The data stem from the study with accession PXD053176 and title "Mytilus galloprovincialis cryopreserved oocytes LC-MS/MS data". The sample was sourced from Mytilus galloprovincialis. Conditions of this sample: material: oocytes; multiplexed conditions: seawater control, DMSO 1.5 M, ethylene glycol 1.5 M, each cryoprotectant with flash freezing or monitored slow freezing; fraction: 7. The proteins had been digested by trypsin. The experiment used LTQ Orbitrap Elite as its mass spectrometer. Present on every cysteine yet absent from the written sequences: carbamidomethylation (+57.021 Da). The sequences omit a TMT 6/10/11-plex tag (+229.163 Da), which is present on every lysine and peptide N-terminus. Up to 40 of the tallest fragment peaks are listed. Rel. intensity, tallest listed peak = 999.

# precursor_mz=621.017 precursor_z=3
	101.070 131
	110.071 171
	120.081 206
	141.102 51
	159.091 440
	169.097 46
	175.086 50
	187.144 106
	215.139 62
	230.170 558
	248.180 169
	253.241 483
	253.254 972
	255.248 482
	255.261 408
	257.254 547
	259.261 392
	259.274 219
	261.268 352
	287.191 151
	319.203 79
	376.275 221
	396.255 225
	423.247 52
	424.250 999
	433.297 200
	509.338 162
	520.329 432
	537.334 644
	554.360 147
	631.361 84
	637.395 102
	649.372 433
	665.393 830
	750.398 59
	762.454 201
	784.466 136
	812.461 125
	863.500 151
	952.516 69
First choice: GHIQFWTLESGK (prob. 99%)
Elemental formula: C81[13C]8H135N19[15N]2O22 | Calculated mass: 1860.0300 Da | Bonds covered: 11 of 11 | Protein: Echinoderm microtubule-associated protein-like 1/2 (MGAL_10B062815, A0A8B6GX62) | Residues: 392-403 | Organism: Mytilus galloprovincialis | Neutral mass: 1860.029 Da | Residues the ladder does not order: none
Fragment annotation:
  101.070 imm(Q)
  110.071 imm(H)
  120.081 imm(F)
  159.091 imm(W)
  187.144 int. TL-CO
  215.139 int. TL
  230.170 whole tag
  287.191 b1
  376.275 y1
  396.255 a2
  423.247 y6-H2O^2+
  424.250 b2
  433.297 y2
  509.338 a3
  520.329 y3
  537.334 b3
  631.361 y4-H2O
  637.395 a4
  649.372 y4
  665.393 b4
  762.454 y5
  784.466 a5
  812.461 b5
  863.500 y6